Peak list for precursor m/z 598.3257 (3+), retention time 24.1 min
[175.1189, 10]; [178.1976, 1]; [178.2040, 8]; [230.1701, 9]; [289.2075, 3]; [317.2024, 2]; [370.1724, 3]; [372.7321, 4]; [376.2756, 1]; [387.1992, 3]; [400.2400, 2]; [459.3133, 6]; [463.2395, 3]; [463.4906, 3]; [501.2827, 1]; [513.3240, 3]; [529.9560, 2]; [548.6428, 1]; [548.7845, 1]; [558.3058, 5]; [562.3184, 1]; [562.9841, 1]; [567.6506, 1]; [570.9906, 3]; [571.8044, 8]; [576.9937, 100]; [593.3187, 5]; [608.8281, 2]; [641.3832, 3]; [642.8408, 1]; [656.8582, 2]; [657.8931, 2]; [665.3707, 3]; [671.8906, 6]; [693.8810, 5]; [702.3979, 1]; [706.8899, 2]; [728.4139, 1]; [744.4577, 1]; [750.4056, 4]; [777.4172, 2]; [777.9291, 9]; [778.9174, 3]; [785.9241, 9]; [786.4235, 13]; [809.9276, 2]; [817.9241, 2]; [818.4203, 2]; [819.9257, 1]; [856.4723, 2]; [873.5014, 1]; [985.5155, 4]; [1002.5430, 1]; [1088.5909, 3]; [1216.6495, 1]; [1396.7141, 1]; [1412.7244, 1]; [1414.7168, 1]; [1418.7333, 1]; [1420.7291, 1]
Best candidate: [+229.1629]-SM[+15.9949]IQSQEK[+229.1629]PDR
Conf.: 0.90
PTMs: a TMT 6/10/11-plex tag on the N-terminus, oxidation on M2 and a TMT 6/10/11-plex tag on K8
Molecular formula: C69[13C]8H131N19[15N]2O25S
Monoisotopic mass: 1791.9555 Da
Precursor mass error: -0.1 ppm
Explained intensity: 57%
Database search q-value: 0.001
Organism: Mus musculus
Cleavage: one end was not made by the enzyme
Ions assigned:
[175.1189, 10] "y1"; [178.1976, 1] "unknown"; [178.2040, 8] "unknown"; [230.1701, 9] "cleaved tag"; [289.2075, 3] "a1"; [317.2024, 2] "b1"; [370.1724, 3] "y3-NH3"; [372.7321, 4] "y4++"; [376.2756, 1] "unknown"; [387.1992, 3] "y3"; [400.2400, 2] "b2-CH4SO"; [459.3133, 6] "unknown"; [463.2395, 3] "unknown"; [463.4906, 3] "unknown"; [501.2827, 1] "y6++"; [513.3240, 3] "b3-CH4SO"; [529.9560, 2] "unknown"; [548.6428, 1] "unknown"; [548.7845, 1] "unknown"; [558.3058, 5] "unknown"; [562.3184, 1] "unknown"; [562.9841, 1] "unknown"; [567.6506, 1] "unknown"; [570.9906, 3] "unknown"; [571.8044, 8] "unknown"; [576.9937, 100] "precursor-CH4SO+++"; [593.3187, 5] "unknown"; [608.8281, 2] "y8++"; [641.3832, 3] "b4-CH4SO"; [642.8408, 1] "unknown"; [656.8582, 2] "y9-NH3++"; [657.8931, 2] "unknown"; [665.3707, 3] "y9++"; [671.8906, 6] "unknown"; [693.8810, 5] "unknown"; [702.3979, 1] "unknown"; [706.8899, 2] "unknown"; [728.4139, 1] "b5-CH4SO"; [744.4577, 1] "y4"; [750.4056, 4] "unknown"; [777.4172, 2] "unknown"; [777.9291, 9] "unknown"; [778.9174, 3] "unknown"; [785.9241, 9] "unknown"; [786.4235, 13] "unknown"; [809.9276, 2] "b10++"; [817.9241, 2] "unknown"; [818.4203, 2] "unknown"; [819.9257, 1] "unknown"; [856.4723, 2] "y5-NH3"; [873.5014, 1] "y5"; [985.5155, 4] "b7-CH4SO"; [1002.5430, 1] "unknown"; [1088.5909, 3] "y7"; [1216.6495, 1] "y8"; [1396.7141, 1] "unknown"; [1412.7244, 1] "unknown"; [1414.7168, 1] "unknown"; [1418.7333, 1] "unknown"; [1420.7291, 1] "unknown"

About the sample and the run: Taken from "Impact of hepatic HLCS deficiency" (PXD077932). Source organism: Mus musculus. Sample details: run type: fraction series; material: liver; genotype: Hlcs floxed; time: 24 h fasted; tmt mix: eGFP-injected control and iCre-injected Hlcs liver knockout; fraction: 16. Cleavage enzyme: trypsin. How were the spectra acquired? On Orbitrap Fusion Lumos, using HCD.